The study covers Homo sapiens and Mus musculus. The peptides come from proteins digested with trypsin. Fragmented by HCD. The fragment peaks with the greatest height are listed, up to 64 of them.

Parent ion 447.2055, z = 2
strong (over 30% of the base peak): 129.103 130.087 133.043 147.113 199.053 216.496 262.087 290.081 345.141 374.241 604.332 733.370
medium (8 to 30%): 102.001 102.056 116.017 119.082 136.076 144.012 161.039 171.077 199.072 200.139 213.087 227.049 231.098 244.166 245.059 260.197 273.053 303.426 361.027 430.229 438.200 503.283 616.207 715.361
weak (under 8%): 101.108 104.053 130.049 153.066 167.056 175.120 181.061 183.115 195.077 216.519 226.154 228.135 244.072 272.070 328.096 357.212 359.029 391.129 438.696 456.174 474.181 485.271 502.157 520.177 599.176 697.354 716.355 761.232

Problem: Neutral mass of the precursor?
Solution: A neutral mass of 892.396 Da follows from (m/z − 1.00728) × 2.

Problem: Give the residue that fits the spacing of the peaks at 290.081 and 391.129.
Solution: The observed gap, 101.048, agrees with the residue mass of threonine (T), 101.048.

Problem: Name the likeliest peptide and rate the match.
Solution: C[+57.0215]ETENIK
Probability: 99%

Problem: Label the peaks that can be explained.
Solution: 101.11 immonium K | 102.06 immonium E | 129.10 y1-H2O | 130.09 y1-NH3 | 133.04 a1 | 147.11 y1 | 200.14 internal-NI-CO | 213.09 internal-ET-H2O | 228.14 internal-NI | 231.10 internal-ET | 260.20 y2 | 262.09 a2 | 272.07 b2-H2O | 290.08 b2 | 345.14 internal-TEN | 357.21 y3-NH3 | 374.24 y3 | 391.13 b3 | 438.20 prec-H2O^2 | 438.70 prec-NH3^2 | 474.18 internal-ETEN | 485.27 y4-H2O | 502.16 b4-H2O | 503.28 y4 | 520.18 b4 | 604.33 y5 | 616.21 b5-H2O | 715.36 y6-H2O | 733.37 y6